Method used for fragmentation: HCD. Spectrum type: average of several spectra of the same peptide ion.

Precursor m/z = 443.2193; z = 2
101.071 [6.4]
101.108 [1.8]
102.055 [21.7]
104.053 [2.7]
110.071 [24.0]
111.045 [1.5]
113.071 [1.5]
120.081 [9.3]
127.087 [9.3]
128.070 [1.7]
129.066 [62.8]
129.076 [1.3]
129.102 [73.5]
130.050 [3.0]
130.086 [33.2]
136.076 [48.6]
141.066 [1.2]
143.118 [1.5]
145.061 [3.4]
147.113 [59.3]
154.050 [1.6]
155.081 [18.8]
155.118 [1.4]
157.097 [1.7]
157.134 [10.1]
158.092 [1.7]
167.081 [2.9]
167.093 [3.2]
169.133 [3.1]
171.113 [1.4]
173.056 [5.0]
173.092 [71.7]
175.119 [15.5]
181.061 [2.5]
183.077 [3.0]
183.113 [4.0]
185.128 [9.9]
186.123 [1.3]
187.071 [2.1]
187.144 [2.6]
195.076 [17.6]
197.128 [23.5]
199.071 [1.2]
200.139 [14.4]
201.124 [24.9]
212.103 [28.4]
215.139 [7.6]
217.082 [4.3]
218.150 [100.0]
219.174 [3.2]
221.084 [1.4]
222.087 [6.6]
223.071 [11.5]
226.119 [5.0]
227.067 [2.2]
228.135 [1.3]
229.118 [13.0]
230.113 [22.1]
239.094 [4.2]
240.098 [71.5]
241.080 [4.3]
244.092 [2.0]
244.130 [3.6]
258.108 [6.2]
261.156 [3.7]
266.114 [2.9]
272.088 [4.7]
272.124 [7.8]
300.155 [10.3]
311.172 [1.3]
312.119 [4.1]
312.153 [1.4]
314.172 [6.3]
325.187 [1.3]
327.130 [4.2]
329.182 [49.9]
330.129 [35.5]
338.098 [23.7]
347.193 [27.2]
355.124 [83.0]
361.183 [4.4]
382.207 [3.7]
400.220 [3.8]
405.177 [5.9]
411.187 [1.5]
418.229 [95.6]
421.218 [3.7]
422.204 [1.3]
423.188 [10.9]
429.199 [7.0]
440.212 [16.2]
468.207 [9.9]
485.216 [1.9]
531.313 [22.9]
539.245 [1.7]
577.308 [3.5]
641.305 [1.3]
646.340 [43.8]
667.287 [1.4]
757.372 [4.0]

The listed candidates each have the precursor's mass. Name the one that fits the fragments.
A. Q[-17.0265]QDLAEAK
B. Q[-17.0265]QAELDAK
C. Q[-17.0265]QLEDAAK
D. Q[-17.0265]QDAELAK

Q[-17.0265]QDLAEAK, option A.

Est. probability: 0.99
What each peak is:
101.071	imm(Q)
101.108	imm(K)
102.055	imm(E)
129.102	y(1)-H2O
130.086	y(1)-NH3
147.113	y(1)
157.134	int(LA-CO)
185.128	int(LA)
200.139	y(2)-H2O
201.124	y(2)-NH3
212.103	a(2)
218.150	y(2)
222.087	b(2)-H2O
223.071	b(2)-NH3
229.118	int(DL)
240.098	b(2)
244.092	int(QD)
272.124	int(AEA)
300.155	int(DLA)
314.172	int(LAE)
327.130	a(3)
329.182	y(3)-H2O
338.098	b(3)-NH3
347.193	y(3)
355.124	b(3)
400.220	y(4)-H2O
418.229	y(4)
429.199	int(DLAE)
440.212	a(4)
468.207	b(4)
531.313	y(5)
539.245	b(5)
646.340	y(6)
757.372	y(7)-NH3